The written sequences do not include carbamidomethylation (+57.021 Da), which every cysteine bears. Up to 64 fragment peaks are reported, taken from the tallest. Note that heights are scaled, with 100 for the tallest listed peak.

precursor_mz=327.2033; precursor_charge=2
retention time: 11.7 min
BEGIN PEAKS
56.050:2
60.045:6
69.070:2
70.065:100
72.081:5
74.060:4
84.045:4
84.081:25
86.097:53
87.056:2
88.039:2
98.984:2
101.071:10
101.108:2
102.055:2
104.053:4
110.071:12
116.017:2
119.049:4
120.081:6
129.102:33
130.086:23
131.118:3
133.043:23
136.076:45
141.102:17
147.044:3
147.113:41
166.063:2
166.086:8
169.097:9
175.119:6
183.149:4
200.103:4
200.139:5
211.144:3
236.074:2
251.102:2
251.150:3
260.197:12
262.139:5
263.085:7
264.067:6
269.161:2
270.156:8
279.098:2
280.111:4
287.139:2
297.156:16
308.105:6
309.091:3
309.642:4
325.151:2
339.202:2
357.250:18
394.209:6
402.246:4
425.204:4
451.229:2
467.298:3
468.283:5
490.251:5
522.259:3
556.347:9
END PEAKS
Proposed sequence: PGAAPLK
Reliability: about even
Other candidates: APGPALK - about even
Another sequence also explains some of the peaks.
Observed mass: 652.392 Da
Assignments (top candidate):
P immonium 70.07
K-17 immonium 84.08
L/I immonium 86.10
K immonium 101.11
y1-18 129.10
y1-17 130.09
internal AP-28 141.10
y1 147.11
internal AP 169.10
internal PL-28 183.15
internal GAA 200.10
internal PL 211.14
y2 260.20
a4 269.16
b4 297.16
y3 357.25
b5 394.21
y6 556.35

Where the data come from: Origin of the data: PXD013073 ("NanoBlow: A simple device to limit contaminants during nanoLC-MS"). The sample was taken from Mus musculus. Proteins were cut into peptides with trypsin. Acquired on Q Exactive with HCD.